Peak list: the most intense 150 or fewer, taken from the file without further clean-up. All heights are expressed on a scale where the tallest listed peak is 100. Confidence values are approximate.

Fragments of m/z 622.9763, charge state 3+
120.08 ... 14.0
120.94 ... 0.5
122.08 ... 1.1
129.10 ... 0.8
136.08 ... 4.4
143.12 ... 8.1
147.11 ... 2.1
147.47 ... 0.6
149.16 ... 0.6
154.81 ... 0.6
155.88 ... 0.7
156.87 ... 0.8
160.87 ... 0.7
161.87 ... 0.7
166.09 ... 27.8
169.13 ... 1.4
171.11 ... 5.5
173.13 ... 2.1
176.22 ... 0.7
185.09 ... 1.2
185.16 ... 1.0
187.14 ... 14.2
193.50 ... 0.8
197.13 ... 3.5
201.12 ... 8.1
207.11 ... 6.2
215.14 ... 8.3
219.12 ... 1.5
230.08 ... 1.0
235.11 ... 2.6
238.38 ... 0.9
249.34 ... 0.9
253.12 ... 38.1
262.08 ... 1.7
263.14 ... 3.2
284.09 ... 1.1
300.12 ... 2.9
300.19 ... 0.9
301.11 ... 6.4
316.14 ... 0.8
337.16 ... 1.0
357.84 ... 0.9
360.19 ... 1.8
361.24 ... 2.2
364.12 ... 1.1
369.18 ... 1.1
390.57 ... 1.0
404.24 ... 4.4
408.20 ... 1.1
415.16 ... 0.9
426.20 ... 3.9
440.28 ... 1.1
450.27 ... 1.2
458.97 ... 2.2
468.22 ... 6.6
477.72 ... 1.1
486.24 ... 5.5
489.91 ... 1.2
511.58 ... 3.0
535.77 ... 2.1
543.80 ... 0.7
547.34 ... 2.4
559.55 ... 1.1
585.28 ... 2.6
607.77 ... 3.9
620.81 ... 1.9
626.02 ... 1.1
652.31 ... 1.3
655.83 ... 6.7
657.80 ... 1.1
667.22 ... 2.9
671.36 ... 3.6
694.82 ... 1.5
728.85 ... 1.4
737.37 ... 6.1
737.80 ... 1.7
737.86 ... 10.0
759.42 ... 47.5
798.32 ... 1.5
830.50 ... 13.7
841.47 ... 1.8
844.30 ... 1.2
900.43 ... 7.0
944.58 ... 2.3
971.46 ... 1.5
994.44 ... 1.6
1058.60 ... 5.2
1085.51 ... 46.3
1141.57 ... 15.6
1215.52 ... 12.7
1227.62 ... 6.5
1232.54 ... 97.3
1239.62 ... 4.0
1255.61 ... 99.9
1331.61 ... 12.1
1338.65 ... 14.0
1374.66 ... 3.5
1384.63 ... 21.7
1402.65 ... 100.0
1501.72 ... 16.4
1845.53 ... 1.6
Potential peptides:
- GLPSIHHVNDANM(+15.99)VISF 99%
Mods: oxidation on M13 | Monoisotopic mass: 1865.9094 Da | Precursor mass error: -1.3 ppm | Intensity explained: 50% | Backbone bonds with an ion: 9 of 16 | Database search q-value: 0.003 | Order taken from the database: G1-L2, P3-V8, N9-D10
Peaks accounted for: 1402.65 (b13+); 1255.61 (b12+); 253.12 (y2+); 166.09 (y1+); 1384.63 (b13-H2O+); 1501.72 (b14+); 1141.57 (b11+); 120.08 (F immonium); 1338.65 (b13-CH4SO+); 143.12 (a2+); 201.12 (SI internal); 1227.62 (a12+); 301.11 (NDA internal); 171.11 (b2+); 671.36 (PSIHHV internal); 1374.66 (a13+); 235.11 (y2-H2O+); 173.13 (SI-CO internal); 535.77 (b10++); 841.47 (b8+); 360.19 (M(+15.99)VI internal); 262.08 (NM(+15.99) internal); 185.09 (PS internal); 450.27 (b5-H2O+); 230.08 (ND internal); 300.19 (VIS internal); 415.16 (NDAN internal)

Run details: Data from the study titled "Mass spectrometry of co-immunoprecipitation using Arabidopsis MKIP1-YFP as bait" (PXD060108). The sample is from Arabidopsis thaliana. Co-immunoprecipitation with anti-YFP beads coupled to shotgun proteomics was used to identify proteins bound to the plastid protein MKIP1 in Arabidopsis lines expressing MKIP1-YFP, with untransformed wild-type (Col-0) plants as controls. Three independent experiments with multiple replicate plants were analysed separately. Sample conditions: strain: Col-0; extract: anti-YFP co-immunoprecipitate. The protease used was trypsin. The peptides were measured on Q Exactive. Peaks come from MaxQuant's processed lists, in which most multiply charged fragments are given as 1+.